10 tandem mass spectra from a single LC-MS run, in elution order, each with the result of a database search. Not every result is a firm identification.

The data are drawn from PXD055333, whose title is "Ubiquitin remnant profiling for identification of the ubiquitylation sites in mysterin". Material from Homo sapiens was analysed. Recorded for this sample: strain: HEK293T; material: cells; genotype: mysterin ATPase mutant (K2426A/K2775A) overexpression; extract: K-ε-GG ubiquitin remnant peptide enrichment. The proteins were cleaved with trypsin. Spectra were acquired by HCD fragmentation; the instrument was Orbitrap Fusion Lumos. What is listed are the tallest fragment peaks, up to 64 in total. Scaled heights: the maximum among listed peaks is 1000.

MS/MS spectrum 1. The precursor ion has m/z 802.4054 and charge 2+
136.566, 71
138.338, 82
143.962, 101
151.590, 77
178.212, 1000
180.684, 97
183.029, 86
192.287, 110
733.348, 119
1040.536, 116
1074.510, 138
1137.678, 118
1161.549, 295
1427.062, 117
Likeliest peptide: SLK[GG]STQDEINQAR [60%] or another sequence or form [40%]
Interpreted peaks: 1074.510 (y9); 1161.549 (y10)

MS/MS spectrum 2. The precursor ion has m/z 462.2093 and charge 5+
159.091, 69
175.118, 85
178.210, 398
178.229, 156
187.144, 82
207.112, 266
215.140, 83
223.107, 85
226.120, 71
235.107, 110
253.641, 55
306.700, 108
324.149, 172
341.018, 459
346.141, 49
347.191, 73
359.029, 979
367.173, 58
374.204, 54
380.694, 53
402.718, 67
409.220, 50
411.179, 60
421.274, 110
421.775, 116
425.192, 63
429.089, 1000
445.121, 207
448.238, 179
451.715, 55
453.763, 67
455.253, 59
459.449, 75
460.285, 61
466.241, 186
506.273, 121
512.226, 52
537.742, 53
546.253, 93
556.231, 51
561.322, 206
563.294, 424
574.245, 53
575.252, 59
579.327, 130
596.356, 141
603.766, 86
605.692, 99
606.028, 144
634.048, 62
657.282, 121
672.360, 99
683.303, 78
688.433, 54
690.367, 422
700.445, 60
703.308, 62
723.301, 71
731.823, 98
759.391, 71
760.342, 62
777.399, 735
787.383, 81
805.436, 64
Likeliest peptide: LTWHSYPSEDDDKKDDK[GG]N [50%] or LTWHSYPSEDDDKK[GG]DDKN [20%] or LTWHSYPSEDDDK[GG]KDDKN [15%]
Interpreted peaks (best match): 159.091 (Imm-W); 187.144 (a2); 215.140 (b2); 537.742 (y8-NH3++); 546.253 (y8++); 603.766 (y9++); 657.282 (b11-H2O++)

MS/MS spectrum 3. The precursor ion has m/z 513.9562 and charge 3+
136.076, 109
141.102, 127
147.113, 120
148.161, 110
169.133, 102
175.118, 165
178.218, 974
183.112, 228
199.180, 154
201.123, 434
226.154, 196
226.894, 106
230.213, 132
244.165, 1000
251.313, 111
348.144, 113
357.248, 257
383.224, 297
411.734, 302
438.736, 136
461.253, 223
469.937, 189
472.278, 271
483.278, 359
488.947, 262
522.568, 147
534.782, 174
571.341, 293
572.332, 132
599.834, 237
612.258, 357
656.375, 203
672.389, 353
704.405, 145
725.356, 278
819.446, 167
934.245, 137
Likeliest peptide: EVLHK[GG]FTVDLPK [99%]
Modifications: a diglycine remnant of ubiquitin on K5; Calculated mass: 1538.8457 Da; Matched intensity: 41%; Residues the ladder does not order: E1-V2, H4-K5
Interpreted peaks: 147.113 (y1); 201.123 (a2); 226.154 (y2-H2O); 244.165 (y2); 357.248 (y3); 461.253 (b4-H2O); 472.278 (y4); 571.341 (y5); 599.834 (y9++); 656.375 (y10++); 672.389 (y6); 819.446 (y7)

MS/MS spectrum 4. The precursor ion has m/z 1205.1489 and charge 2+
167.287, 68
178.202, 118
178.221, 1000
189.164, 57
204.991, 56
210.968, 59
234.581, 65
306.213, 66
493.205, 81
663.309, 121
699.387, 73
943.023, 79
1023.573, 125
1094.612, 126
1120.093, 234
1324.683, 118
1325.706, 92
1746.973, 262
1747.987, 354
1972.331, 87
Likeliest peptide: VAPEEHPVLLTEAPLNPK[GG]ANR [90%]
Modifications: a diglycine remnant of ubiquitin on K18; Calculated mass: 2408.2812 Da; Matched intensity: 46%; Residues the ladder does not order: V1-A2, P3-H6, P7-L10, T11-E12, P14-N16, P17-R21
Interpreted peaks: 493.205 (int. PEEH); 663.309 (b6); 699.387 (y5); 1023.573 (y8); 1094.612 (y9); 1120.093 (y19++); 1324.683 (y11); 1746.973 (y15); 1747.987 (y15 13C)

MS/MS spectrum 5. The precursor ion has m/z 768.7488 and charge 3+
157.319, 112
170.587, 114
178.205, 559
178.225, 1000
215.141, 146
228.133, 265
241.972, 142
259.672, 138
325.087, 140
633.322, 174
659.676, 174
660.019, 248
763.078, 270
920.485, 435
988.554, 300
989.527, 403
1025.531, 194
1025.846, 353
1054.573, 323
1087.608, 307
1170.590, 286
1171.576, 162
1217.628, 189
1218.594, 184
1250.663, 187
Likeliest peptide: LTLHGLQQYYVK[GG]LKDNEK [85%] or another sequence or form [15%]
Modifications: a diglycine remnant of ubiquitin on K12; Calculated mass: 2303.2274 Da; Matched intensity: 37%; Residues the ladder does not order: L1-T2, G5-Y9, K12-L13, K14-K18
Interpreted peaks: 215.141 (b2); 633.322 (y5); 659.676 (y15+++); 763.078 (parent-NH3+++); 920.485 (y14++); 988.554 (y7); 1054.573 (b9); 1087.608 (y8); 1217.628 (b10); 1250.663 (y9)

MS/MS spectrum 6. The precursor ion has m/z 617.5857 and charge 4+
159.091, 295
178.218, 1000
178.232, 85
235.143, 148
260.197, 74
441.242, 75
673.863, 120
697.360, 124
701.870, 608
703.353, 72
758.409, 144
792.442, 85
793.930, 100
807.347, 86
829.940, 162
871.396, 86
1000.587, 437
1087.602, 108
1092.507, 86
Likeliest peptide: YVASYLLAALGGNSSPSAKDIK[GG]K [50%] or YVASYLLAALGGNSSPSAK[GG]DIKK [35%] or another sequence or form [15%]
Interpreted peaks (best match): 235.143 (a2); 697.360 (b6); 701.870 (y13++); 758.409 (y14++); 792.442 (b7-H2O); 793.930 (y15++); 1000.587 (y8); 1087.602 (y9)

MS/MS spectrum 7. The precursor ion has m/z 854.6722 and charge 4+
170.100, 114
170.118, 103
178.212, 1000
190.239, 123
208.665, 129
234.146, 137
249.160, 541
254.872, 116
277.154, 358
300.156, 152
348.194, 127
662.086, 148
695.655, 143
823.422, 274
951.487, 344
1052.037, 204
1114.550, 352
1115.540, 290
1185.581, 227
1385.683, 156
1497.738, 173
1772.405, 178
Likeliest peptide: YLAEVAAGDDK[GG]KGIVDQSQQAYQEAFEISK [45%] or YLAEVAAGDDKK[GG]GIVDQSQQAYQEAFEISK [45%]
Interpreted peaks (best match): 234.146 (y2); 249.160 (a2); 277.154 (b2); 300.156 (int. AEV); 348.194 (b3); 823.422 (y7); 951.487 (y8); 1052.037 (b19++); 1114.550 (y9); 1185.581 (y10)

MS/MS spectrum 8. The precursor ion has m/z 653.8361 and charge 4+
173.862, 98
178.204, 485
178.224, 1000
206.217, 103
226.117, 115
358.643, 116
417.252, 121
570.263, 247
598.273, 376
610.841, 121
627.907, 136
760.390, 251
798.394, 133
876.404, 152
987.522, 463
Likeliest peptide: ETVVEVPQVTWEDIGGLEDVK[GG]R [60%] or another sequence or form [40%]
Interpreted peaks: 417.252 (y2); 760.390 (y5); 987.522 (y8)

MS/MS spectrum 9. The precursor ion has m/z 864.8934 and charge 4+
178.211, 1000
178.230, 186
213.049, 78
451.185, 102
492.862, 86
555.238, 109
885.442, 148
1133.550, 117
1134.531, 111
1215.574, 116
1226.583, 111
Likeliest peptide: NPDDITNEEYGEFYK[GG]SLTNDWEDHLAVK [55%] or another sequence or form [45%]
Interpreted peaks: 555.238 (b5); 885.442 (y14++); 1133.550 (y18++); 1226.583 (y10)

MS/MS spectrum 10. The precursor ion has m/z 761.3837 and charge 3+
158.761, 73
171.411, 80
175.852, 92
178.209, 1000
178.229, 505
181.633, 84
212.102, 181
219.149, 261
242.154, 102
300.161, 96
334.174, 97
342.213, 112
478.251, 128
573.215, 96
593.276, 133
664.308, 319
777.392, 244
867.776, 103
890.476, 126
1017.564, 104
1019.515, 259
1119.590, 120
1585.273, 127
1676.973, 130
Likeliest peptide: VFSEDGTSK[GG]VVEILADMTAR [90%]
Modifications: a diglycine remnant of ubiquitin on K9; Calculated mass: 2281.1260 Da; Matched intensity: 34%; Residues the ladder does not order: V1-S3, E4-V11, M17-R20
Interpreted peaks: 219.149 (a2); 334.174 (b3); 478.251 (y4); 593.276 (y5); 664.308 (y6); 777.392 (y7); 890.476 (y8); 1019.515 (y9)